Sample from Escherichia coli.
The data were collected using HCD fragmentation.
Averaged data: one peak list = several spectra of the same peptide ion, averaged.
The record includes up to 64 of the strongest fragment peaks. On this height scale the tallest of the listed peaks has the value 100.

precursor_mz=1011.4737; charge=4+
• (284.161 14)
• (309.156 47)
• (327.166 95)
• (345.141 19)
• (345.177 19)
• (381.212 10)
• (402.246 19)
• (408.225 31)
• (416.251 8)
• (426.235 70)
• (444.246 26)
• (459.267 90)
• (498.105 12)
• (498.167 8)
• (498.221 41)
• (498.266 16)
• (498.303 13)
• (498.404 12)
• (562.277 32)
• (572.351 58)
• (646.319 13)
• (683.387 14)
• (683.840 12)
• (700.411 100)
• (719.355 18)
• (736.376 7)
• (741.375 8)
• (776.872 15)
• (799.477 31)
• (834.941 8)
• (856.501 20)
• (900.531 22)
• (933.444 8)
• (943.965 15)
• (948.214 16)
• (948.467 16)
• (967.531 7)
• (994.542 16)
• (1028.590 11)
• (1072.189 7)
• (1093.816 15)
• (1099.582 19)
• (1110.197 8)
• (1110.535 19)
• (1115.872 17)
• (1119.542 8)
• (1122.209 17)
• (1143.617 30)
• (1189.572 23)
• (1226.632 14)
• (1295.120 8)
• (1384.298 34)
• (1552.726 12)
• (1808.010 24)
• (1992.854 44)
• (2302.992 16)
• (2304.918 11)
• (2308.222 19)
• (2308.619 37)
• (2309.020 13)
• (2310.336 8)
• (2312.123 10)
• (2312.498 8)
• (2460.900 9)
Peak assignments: y3 402.246 | y4 459.267 | y5 572.351 | y6 700.411 | y7 799.477 | y8 900.531 | y9 1028.590 | y10 1143.617 | y6-NH3 683.387 | DQT internal 345.141
Match: T(ph)PTTVNGGTVHFKGEVVNAAC(cam)AVDAGS(ph)VDQTVQLGQVR - very weak, 30% or T(ph)PTTVNGGT(ph)VHFKGEVVNAAC(cam)AVDAGSVDQTVQLGQVR - very weak, 15% or T(ph)PTT(ph)VNGGTVHFKGEVVNAAC(cam)AVDAGSVDQTVQLGQVR - very weak, 5% or T(ph)PT(ph)TVNGGTVHFKGEVVNAAC(cam)AVDAGSVDQTVQLGQVR - very weak, 5% or other - weak, 45%
Too few site-determining ions to place the modification firmly.